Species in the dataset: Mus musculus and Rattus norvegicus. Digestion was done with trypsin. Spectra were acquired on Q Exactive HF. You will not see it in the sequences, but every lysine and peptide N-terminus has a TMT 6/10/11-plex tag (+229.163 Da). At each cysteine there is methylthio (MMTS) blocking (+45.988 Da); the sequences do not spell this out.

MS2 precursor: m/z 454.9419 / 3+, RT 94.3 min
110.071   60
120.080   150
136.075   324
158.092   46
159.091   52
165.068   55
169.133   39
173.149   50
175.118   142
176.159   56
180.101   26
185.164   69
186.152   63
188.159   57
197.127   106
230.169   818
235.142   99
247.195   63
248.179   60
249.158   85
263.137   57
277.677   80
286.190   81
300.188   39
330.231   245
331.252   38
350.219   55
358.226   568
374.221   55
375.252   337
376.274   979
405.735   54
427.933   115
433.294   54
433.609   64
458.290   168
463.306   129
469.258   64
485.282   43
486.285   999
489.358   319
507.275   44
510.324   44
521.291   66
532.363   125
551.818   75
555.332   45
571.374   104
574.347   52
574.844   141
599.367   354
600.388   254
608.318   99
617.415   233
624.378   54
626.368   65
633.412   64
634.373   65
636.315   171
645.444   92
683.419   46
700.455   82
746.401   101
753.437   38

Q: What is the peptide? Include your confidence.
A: QQIM[Oxidation]QLK (near certain, 99%)

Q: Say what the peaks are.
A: {"tag ion": 230.17, "a1+": 330.23, "b1+": 358.23, "y1+": 376.27, "precursor-CH4SO+++": 433.61, "a2+": 458.29, "b2-NH3+": 469.26, "b2+": 486.29, "y2+": 489.36, "a3+": 571.37, "b3+": 599.37, "y3-NH3+": 600.39, "y3+": 617.42, "y4-CH4SO+": 700.46, "b4+": 746.40}

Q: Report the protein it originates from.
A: Glypican-1 (Gpc1, Q9QZF2, Mus musculus), residues 454 to 460; it is shared, with other genes numbering 1.